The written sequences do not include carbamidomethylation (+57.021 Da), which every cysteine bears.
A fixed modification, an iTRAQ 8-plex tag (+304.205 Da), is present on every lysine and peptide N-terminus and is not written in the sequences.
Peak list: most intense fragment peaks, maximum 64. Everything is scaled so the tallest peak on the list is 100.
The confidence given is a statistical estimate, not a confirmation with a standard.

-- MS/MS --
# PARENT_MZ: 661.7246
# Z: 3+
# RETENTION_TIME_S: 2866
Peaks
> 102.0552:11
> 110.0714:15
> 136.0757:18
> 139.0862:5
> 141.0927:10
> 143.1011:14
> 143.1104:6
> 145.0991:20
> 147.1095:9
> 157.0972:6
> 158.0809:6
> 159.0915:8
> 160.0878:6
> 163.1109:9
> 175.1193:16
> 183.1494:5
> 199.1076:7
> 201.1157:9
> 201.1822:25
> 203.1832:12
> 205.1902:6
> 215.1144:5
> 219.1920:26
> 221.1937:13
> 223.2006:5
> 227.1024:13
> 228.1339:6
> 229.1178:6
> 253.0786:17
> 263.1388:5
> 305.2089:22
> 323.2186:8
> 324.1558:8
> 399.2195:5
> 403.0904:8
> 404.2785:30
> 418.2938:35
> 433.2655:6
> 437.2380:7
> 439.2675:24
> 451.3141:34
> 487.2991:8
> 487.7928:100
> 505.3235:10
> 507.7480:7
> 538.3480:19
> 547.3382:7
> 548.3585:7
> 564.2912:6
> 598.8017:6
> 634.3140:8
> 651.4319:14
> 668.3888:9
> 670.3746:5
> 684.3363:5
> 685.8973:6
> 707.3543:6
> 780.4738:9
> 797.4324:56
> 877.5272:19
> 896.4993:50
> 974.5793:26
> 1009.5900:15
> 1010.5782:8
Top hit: LSYEVIPPELSK
Estimated confidence: almost certain
Mods: only the fixed ones | Backbone bonds with an ion: 11 of 11 | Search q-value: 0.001 | Source protein: DUF885 domain-containing protein (C7M84_004121, A0A3R7MBE1) | Measured neutral mass: 1982.152 Da | Residues whose order the peaks leave open: none
Identified fragments: 451.3141: y1, 538.3480: y2, 651.4319: y3, 780.4738: y4, 877.5272: y5, 439.2675: y5++, 974.5793: y6, 487.7928: y6++, 418.2938: b1, 505.3235: b2, 668.3888: b3, 797.4324: b4, 896.4993: b5, 1009.5900: b6, 199.1076: int(PE-CO), 227.1024: int(PE), 229.1178: int(EV), 324.1558: int(PPE), 437.2380: int(IPPE), 102.0552: E immonium, 136.0757: Y immonium, 305.2089: whole tag

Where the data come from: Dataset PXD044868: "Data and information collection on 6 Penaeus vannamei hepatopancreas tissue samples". Species of origin: Penaeus vannamei. Conditions of this sample: material: hepatopancreas; treatment: white spot syndrome virus infection; time: 12 h post infection. Peptides were produced with trypsin as the protease. Data were collected on Q Exactive HF.